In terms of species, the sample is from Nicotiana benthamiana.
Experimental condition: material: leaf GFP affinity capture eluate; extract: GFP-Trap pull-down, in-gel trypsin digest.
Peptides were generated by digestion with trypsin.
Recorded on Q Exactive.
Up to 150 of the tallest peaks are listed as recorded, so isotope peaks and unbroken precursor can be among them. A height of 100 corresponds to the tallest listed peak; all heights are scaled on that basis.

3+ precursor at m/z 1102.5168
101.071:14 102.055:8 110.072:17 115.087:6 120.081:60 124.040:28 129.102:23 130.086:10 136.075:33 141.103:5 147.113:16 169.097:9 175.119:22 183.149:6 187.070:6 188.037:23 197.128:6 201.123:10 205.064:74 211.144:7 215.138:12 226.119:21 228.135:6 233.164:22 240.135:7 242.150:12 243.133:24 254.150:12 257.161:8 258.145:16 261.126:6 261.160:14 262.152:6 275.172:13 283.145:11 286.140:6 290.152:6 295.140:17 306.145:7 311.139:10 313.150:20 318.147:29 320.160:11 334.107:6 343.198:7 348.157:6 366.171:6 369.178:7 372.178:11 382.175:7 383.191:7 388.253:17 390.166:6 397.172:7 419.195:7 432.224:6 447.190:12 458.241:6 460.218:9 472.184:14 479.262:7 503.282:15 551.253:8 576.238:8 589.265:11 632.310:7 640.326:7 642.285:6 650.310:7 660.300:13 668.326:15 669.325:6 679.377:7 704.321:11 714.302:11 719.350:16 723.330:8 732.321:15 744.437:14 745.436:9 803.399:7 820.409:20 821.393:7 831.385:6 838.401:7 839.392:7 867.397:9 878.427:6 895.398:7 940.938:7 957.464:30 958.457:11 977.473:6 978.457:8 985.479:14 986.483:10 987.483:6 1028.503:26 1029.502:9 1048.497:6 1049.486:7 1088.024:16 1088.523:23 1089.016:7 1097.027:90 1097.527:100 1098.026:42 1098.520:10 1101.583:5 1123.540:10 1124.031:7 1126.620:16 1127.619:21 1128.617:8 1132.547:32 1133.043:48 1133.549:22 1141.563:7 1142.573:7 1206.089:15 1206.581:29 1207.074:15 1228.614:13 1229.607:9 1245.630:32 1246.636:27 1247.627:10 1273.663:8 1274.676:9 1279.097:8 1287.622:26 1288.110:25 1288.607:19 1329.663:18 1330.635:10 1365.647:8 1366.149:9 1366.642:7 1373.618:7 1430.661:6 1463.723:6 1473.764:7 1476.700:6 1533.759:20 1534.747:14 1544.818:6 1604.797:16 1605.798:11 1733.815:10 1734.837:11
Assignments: 147.113 y1 +K, 275.172 y2 +Q, 388.253 y3 +I, 503.282 y4 +D, 719.350 y6 +SE, 820.409 y7 +T, 957.464 y8 +H, 1028.503 y9 +A, 1141.563 y10 +L, 1228.614 y11 +S, 1329.663 y12 +T, 1533.759 y14 +GF, 1604.797 y15 +A, 1733.815 y16 +E, 940.938 y17(2+) +F, 1048.497 y19(2+) +SQ, 1097.027 y20(2+) +P, 1132.547 y21(2+) +A, 1206.089 y22(2+) +F, 1287.622 y23(2+) +Y, 1365.647 y25(2+) +GV, 205.064 b2 +GM[+15.9949], 318.147 b3 +L, 447.190 b4 +E, 576.238 b5 +E, 732.321 b7 +GV, 895.398 b8 +Y, 129.102 y1-H2O, 130.086 y1-NH3, 257.161 y2-H2O, 258.145 y2-NH3, 1088.024 y20-H2O(2+), 1123.540 y21-H2O(2+), 1279.097 y23-NH3(2+), 254.150 b3-CH4SO, 383.191 b4-CH4SO, 668.326 b7-CH4SO, 714.302 b7-H2O, 831.385 b8-CH4SO, 978.457 b9-CH4SO, 290.152 a3, 419.195 a4, 867.397 a8, 141.103 int(AP-CO), 169.097 int(AP), 187.070 int(EG), 201.123 int(SL), 215.138 int(LE-CO), 242.150 int(IQ), 243.133 int(LE), 261.126 int(M[+15.9949]L), 283.145 int(YF-CO), 286.140 int(EGV), 295.140 int(PSQ-H2O), 306.145 int(GFT), 311.139 int(YF), 313.150 int(PSQ), 320.160 int(GVY), 348.157 int(FEA), 372.178 int(LEE), 382.175 int(YFA), 390.166 int(M[+15.9949]LE), 460.218 int(PSQF), 589.265 int(PSQFE), 660.300 int(PSQFEA), 101.071 imm(Q), 102.055 imm(E), 110.072 imm(H), 120.081 imm(F), 136.075 imm(Y), 669.325 b7-CH4SO 13C, 1029.502 y9 13C, 1088.523 y20-H2O(2+) 13C, 1089.016 y20-H2O(2+) 13C2, 1097.527 y20(2+) 13C, 1098.026 y20(2+) 13C2, 1098.520 y20(2+) 13C3, 1133.043 y21(2+) 13C, 1133.549 y21(2+) 13C2, 1142.573 y10 13C, 1206.581 y22(2+) 13C, 1207.074 y22(2+) 13C2, 1229.607 y11 13C, 1366.149 y25(2+) 13C, 1366.642 y25(2+) 13C2, 1605.798 y15 13C
Top candidate: GM[+15.9949]LEEGVYFAPSQFEAGFTSLAHTSEDIQK
Confidence: confident, 99%
PTMs: oxidation on M2; Elemental formula: C147H217N35O50S; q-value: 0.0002; Neutral mass: 3304.529 Da; Order not fixed by the main ion series: G1-M2, G6-V7, S12-Q13, G17-F18, S25-E26